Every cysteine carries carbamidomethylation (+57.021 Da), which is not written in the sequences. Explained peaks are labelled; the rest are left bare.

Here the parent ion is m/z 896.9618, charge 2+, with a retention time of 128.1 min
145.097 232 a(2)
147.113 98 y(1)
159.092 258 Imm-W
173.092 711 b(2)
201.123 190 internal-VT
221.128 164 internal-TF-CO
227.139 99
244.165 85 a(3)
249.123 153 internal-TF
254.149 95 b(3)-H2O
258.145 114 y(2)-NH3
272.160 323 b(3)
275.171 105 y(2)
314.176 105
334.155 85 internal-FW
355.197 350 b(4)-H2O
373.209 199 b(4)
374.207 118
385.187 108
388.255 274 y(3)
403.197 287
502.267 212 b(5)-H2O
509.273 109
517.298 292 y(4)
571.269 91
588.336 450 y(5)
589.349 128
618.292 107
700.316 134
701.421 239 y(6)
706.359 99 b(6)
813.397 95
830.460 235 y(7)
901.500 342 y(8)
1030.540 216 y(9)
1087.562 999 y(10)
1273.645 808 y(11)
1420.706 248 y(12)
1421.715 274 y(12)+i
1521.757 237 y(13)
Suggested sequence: TAVTFWGEAEIAELQK, probability 99%
Modifications: none
Elemental formula: C82H125N19O26
Matched intensity: 85%
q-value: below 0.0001
Source protein: Uncharacterized protein (B9G79_10900, A0A1Z3N998)
Protein's organism: Bdellovibrio bacteriovorus
Observed mass: 1791.909 Da

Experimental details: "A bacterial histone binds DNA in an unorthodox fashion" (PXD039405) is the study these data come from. Experimental condition: organism: Bdellovibrio bacteriovorus; material: cells; extract: whole cell extract; method: Q Exactive, HCD, 120 min gradient. The protease here was trypsin. Fragmentation = HCD.